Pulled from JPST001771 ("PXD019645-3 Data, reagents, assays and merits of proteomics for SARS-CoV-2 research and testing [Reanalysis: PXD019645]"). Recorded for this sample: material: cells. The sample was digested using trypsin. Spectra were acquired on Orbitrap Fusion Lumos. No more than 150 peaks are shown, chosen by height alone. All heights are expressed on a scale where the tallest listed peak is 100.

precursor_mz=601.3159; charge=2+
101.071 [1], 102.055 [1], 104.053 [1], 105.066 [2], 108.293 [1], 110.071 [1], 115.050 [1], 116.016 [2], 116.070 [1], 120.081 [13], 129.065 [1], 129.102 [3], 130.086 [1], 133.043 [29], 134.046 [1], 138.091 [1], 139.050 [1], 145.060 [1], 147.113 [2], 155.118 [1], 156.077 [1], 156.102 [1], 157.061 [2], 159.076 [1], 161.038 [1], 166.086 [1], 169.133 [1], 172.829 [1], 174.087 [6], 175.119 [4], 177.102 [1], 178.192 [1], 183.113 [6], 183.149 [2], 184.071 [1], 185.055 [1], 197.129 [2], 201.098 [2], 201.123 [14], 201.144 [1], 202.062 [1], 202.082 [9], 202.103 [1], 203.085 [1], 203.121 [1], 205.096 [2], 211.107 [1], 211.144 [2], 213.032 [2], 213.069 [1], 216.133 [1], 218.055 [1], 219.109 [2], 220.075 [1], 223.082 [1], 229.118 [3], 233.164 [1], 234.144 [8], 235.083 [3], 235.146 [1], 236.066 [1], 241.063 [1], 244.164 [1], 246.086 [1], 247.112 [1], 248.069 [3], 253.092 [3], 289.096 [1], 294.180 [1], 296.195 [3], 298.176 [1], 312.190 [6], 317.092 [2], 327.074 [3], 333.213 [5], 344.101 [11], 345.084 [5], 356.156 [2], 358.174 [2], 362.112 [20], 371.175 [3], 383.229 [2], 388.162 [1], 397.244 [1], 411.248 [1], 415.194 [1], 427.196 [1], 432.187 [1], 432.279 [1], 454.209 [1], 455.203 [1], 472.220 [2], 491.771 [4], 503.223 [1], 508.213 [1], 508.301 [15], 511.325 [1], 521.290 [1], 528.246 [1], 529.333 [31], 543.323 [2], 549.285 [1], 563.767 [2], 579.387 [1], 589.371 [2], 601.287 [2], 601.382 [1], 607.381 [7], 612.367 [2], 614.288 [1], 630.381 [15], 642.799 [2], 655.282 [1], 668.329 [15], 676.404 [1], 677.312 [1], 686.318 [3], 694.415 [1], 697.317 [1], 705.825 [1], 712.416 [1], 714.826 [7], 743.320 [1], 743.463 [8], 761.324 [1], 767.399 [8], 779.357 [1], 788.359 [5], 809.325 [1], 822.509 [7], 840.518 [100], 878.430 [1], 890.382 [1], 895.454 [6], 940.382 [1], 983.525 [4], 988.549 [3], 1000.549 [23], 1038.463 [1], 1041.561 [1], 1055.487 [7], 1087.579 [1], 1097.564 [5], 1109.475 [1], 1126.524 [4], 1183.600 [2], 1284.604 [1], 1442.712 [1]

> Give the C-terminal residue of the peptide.
K, lysine.

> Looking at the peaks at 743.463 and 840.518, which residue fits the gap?
The residue matching the gap of 97.055 is proline (P), residue mass 97.053.

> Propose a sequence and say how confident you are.
NSC[+57.0215]PLTPVVSK (firm, 99%)

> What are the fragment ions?
147.113: y1
234.144: y2
333.213: y3
432.279: y4
529.333: y5
630.381: y6
743.463: y7
840.518: y8
1000.549: y9
1087.579: y10
202.082: b2
362.112: b3
129.102: y1-H2O
130.086: y1-NH3
216.133: y2-H2O
511.325: y5-H2O
612.367: y6-H2O
822.509: y8-H2O
983.525: y9-NH3
491.771: y9-H2O^2
184.071: b2-H2O
185.055: b2-NH3
344.101: b3-H2O
345.084: b3-NH3
655.282: b6-H2O
174.087: a2
169.133: int. PV-CO
183.149: int. PL-CO
197.129: int. PV
211.144: int. PL
220.075: int. SC[+57.0215]-CO
248.069: int. SC[+57.0215]
294.180: int. PLT-H2O
296.195: int. PVV
298.176: int. TPV
312.190: int. PLT
371.175: int. C[+57.0215]PL
383.229: int. PVVS
397.244: int. TPVV
472.220: int. C[+57.0215]PLT
607.381: int. PLTPVV
133.043: Imm-C(cam)
134.046: Imm-C(cam) iso1
203.085: b2 iso1
235.146: y2 iso1

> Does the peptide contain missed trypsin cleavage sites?
No, none.